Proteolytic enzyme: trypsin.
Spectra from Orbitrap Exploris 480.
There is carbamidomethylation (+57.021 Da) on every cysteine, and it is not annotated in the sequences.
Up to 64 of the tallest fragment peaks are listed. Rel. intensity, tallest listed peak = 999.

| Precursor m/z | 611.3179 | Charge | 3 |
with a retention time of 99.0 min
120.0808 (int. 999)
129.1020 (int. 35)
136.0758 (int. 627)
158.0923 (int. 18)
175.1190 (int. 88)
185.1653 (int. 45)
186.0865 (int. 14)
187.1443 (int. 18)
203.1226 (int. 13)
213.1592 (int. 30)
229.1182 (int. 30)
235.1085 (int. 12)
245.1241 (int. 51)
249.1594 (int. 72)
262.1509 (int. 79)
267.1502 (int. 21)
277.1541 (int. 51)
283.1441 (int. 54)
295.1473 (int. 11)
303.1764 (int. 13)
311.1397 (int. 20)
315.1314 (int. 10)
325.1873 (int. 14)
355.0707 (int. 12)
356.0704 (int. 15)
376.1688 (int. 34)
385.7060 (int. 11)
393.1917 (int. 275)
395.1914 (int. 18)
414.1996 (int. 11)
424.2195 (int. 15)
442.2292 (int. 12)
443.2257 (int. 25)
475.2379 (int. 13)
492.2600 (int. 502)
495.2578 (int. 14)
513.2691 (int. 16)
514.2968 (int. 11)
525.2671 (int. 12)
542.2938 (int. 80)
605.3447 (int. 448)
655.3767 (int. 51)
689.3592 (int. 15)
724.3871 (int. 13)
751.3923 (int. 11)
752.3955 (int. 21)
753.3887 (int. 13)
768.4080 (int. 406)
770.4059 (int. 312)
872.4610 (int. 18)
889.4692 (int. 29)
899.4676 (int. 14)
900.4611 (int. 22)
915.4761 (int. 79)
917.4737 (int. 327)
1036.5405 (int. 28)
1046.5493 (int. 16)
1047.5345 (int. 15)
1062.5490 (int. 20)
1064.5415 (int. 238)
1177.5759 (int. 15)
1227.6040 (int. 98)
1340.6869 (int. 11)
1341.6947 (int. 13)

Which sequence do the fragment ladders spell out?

With a charge of 3+, the precursor at m/z 611.3179 amounts to 1830.932 Da as a neutral molecule.

The y ions, taken from the C-terminus, build up from water plus a proton (19.018):
y1 175.1190: +156.1012 = R
y2 262.1509: +87.0319 = S
y3 393.1917: +131.0408 = M
y4 492.2600: +99.0683 = V
y5 605.3447: +113.0847 = L/I
y6 768.4080: +163.0633 = Y
y7 915.4761: +147.0681 = F
y8 1062.5490: +147.0729 = F
y9 1177.5759: +115.0269 = D
How far from the last y ion to MH+? 654.36 = a gap that this step does not resolve

The b series is read from the N-terminus and starts from a proton (1.007):
b? 443.2257: +442.2184 = a gap that this step does not resolve
b? 542.2938: +99.0681 = V
b? 655.3767: +113.0829 = L/I
b? 770.4059: +115.0292 = D
b? 917.4737: +147.0678 = F
b? 1064.5415: +147.0678 = F
b? 1227.6040: +163.0625 = Y
b? 1340.6869: +113.0829 = L/I

Partial sequence: [gap 442.2184]VLDFFYLVMSR. I and L are not distinguished.

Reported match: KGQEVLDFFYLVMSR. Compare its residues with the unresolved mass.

442.2184 Da is KGQE, whose residues add up to 442.218.
Its calculated mass is 1830.934 Da, and the precursor gives 1830.932.

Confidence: 0.99
Ions assigned:
F immonium 120.0808
Y immonium 136.0758
y1-NH3 158.0923
y1 175.1190
VL-CO internal 185.1653
GQ internal 186.0865
VL internal 213.1592
EV internal 229.1182
y2-NH3 245.1241
YL-CO internal 249.1594
y2 262.1509
YL internal 277.1541
FY-CO internal 283.1441
y5^2+ 303.1764
FY internal 311.1397
GQE internal 315.1314
y3-NH3 376.1688
b7^2+ 385.7060
y3 393.1917
GQEV internal 414.1996
b4 443.2257
y4-NH3 475.2379
y4 492.2600
a5 514.2968
b5-NH3 525.2671
b5 542.2938
y5 605.3447
b6 655.3767
b7-H2O 752.3955
y6 768.4080
b7 770.4059
b8-H2O 899.4676
y7 915.4761
b8 917.4737
a9 1036.5405
y8 1062.5490
b9 1064.5415
y9 1177.5759
b10 1227.6040
b11 1340.6869
b11 iso1 1341.6947